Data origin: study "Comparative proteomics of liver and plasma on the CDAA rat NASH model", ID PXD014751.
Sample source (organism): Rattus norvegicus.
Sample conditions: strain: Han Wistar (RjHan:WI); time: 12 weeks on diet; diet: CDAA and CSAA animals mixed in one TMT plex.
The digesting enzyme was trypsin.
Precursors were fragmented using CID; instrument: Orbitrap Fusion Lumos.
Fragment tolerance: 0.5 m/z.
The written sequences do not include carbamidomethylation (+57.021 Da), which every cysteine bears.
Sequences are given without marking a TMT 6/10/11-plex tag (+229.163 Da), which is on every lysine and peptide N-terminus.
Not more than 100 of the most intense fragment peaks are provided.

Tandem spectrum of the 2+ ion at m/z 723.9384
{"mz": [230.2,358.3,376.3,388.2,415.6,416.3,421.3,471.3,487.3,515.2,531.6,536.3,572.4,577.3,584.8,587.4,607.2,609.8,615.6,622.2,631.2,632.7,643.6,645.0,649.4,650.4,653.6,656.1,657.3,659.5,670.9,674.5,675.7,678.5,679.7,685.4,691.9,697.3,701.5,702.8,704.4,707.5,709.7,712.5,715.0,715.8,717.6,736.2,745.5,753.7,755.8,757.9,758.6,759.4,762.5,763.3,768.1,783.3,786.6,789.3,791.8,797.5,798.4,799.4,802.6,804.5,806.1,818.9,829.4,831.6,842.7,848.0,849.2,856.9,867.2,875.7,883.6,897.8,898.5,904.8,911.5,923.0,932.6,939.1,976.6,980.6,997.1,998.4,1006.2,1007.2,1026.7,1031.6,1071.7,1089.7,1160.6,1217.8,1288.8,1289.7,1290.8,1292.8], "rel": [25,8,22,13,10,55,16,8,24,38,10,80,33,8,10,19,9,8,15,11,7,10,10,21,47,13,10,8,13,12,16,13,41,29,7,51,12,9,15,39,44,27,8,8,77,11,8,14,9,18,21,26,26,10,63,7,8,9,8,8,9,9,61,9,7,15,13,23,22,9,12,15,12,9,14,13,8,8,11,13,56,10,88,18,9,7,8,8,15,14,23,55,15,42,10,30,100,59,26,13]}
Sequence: GEVGLLICK, high, 99%
Modifications: only the fixed ones
Molecular formula: C59[13C]8H117N13[15N]2O17S
Monoisotopic mass: 1445.8682 Da
Precursor mass error: -4.1 ppm
Intensity explained: 40%
Measured neutral mass: 1445.862 Da
Order not fixed by the main ion series: none
Peak annotations: y1-H2O = 358.3, y1 = 376.3, a2 = 388.2, b2 = 416.3, a3 = 487.3, b3 = 515.2, y2 = 536.3, b4 = 572.4, y3 = 649.4, y3 13C = 650.4, b5 = 685.4, parent-H2O^2 = 715.0, y4-NH3 = 745.5, y4 = 762.5, y4 13C = 763.3, b6 = 798.4, b6 13C = 799.4, y5 = 875.7, a7 = 883.6, b7 = 911.5, y6 = 932.6, y7 = 1031.6, b8 = 1071.7, y8 = 1160.6